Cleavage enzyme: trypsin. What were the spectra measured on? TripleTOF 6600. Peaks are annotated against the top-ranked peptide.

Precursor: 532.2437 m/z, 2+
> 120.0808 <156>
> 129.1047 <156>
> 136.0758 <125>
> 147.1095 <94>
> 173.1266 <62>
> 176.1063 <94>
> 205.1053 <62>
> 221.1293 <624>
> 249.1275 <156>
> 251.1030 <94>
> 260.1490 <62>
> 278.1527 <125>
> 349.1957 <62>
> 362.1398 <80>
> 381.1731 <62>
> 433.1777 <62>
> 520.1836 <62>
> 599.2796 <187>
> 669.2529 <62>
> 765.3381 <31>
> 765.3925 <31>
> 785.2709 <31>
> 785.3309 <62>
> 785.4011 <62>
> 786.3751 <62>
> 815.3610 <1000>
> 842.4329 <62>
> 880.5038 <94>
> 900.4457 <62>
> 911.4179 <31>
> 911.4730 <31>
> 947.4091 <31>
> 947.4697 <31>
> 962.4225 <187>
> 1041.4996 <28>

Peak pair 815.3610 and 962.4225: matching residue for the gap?
Between the peaks lies a gap of 147.0615, matching phenylalanine (F), for which the residue mass is 147.0684.

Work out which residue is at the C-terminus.
Lysine [K].

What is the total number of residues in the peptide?
The peptide has 9 residues.

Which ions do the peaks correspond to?
mz,ion
278.1527,y2
349.1957,y3
599.2796,y5
815.3610,y7
962.4225,y8
249.1275,b2
221.1293,a2
251.1030,internal SY
120.0808,imm. F
136.0758,imm. Y

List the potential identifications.
1. TFSESYAMK	0.99

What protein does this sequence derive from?
Probable S-adenosylmethionine-dependent methyltransferase At5g38100 (LOC101502648, A0A3Q7YEN9), residues 7 to 15.

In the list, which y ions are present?
y2, y3, y5, y7 and y8.